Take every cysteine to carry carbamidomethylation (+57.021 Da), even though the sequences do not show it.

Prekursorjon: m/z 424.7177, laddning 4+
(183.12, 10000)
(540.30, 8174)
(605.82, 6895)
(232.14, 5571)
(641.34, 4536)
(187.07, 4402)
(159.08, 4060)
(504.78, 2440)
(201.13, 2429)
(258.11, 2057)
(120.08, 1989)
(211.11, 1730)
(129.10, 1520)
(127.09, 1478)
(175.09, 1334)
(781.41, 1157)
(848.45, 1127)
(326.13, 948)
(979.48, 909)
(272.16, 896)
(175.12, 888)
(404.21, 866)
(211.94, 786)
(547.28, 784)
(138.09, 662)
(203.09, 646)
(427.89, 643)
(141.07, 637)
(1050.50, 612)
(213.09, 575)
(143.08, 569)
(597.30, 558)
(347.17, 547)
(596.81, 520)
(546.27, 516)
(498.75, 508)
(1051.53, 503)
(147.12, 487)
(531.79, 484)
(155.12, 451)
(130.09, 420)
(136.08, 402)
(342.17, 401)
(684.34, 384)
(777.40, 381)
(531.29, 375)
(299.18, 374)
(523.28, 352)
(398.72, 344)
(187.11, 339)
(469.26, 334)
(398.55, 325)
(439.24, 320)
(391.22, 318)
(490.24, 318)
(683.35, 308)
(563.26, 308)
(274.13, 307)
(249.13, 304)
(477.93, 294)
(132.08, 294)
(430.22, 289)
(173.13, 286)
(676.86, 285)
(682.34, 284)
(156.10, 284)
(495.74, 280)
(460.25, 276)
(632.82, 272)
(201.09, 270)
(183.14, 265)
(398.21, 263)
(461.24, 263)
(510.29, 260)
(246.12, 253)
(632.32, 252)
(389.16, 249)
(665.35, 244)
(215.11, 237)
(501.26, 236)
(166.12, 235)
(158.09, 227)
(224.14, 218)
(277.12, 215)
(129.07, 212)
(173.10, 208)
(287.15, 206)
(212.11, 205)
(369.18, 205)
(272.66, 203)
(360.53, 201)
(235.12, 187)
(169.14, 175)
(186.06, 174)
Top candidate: EVDAAMAARPHSIDGR (confidence 0.99)
Molecular formula: C69H114N24O24S | Monoisotopic mass: 1694.8159 Da | Explained intensity: 59% | Backbone bonds with an ion: 10 of 15 | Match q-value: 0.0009 | Protein's organism: Homo sapiens | Termini: one end was not made by the enzyme
Identified fragments:
- 143.08: int(AA)
- 158.09: y1-NH3
- 159.08: int(DA-CO)
- 175.09: int(AM-CO)
- 175.12: y1
- 187.07: int(DA)
- 187.11: int(VD-CO)
- 201.13: a2
- 203.09: int(AM)
- 211.11: b2-H2O
- 215.11: int(VD)
- 232.14: y2
- 258.11: int(DAA)
- 299.18: int(AAR)
- 347.17: y3
- 360.53: y10^3
- 404.21: y11^3
- 427.89: y12^3
- 504.78: y9^2
- 531.29: y10-H2O^2
- 531.79: y10-H2O^2+i
- 540.30: y10^2
- 596.81: y11-H2O^2
- 597.30: y11-NH3^2
- 605.82: y11^2
- 632.32: y12-H2O^2
- 632.82: y12-NH3^2
- 641.34: y12^2
- 676.86: y13^2
- 684.34: y6
- 781.41: y7

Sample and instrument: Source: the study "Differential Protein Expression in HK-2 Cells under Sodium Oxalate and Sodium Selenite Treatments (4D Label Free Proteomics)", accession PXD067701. The specimen is from Homo sapiens. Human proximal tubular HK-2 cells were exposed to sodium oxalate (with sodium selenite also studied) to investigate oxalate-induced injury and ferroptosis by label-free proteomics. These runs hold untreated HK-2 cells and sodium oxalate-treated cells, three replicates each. Sample details: strain: HK-2; material: cells. Protein cleavage by trypsin. Instrument = Q Exactive; fragmentation = HCD.